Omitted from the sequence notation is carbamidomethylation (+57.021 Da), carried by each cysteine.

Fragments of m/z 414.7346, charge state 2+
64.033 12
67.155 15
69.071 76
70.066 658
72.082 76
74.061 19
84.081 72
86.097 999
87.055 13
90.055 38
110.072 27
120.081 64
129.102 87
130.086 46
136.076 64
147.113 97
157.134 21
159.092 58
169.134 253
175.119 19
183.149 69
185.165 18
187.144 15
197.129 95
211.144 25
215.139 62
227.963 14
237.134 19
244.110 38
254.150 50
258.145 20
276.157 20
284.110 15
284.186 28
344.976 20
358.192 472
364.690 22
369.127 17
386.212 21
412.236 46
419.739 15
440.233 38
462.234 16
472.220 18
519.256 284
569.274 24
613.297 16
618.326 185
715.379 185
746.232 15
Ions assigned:
147.113: y1 +K
276.157: y2 +E
462.234: y3 +W
519.256: y4 +G
618.326: y5 +V
715.379: y6 +P
358.192: y6^2
211.144: b2 +IP
129.102: y1-H2O
130.086: y1-NH3
258.145: y2-H2O
183.149: a2
169.134: internal PV-CO
197.129: internal PV
244.110: internal GW
254.150: internal PVG
440.233: internal PVGW
472.220: internal VGWE
569.274: internal PVGWE
70.066: imm(P)
72.082: imm(V)
84.081: imm(K-NH3)
86.097: imm(L/I)
159.092: imm(W)
Best match: IPVGWEK (prob. 99%)
Modified residues: none | Molecular formula: C40H61N9O10 | Monoisotopic mass: 827.4541 Da | Precursor mass error: +0.6 ppm | Intensity explained: 85% | Bonds covered: 6 of 6 | Protein match: Lipid A deacylase LpxR family protein (MXAN_3807, Q1D5T4) | Location: 175-181

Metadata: Taxon: Myxococcus xanthus DK 1622. Sample conditions: strain: DK1622 derivative. Proteolysis: trypsin. Instrument used: Q Exactive.